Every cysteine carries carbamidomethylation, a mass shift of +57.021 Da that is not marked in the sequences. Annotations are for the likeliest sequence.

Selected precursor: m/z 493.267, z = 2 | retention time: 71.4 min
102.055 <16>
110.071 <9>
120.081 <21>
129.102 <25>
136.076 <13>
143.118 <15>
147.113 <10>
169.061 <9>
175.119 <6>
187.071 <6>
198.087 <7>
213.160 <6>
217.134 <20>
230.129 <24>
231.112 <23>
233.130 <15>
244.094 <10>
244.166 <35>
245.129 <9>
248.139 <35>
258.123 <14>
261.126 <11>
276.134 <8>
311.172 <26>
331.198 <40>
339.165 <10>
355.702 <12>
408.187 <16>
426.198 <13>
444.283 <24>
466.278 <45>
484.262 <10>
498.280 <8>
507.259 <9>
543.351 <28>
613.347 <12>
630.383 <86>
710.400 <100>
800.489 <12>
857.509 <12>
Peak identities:
466.278: y4+
613.347: y5+ +F
710.400: y6+ +P
355.702: y6++
276.134: b2+ +QF
258.123: b2-H2O+
248.139: a2+
484.262: prec-H2O++
498.280: PFPR internal
120.081: F immonium
Shortlist: {"QFPFPRPP": "weak"}
Observed mass: 984.519 Da

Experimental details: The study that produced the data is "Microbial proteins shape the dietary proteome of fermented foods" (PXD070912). Conditions of this sample: material: tempeh; extract: SDS lysate, S-Trap tryptic peptides. Digestion enzyme: trypsin. Fragmentation by HCD; spectra measured on Orbitrap Exploris 480.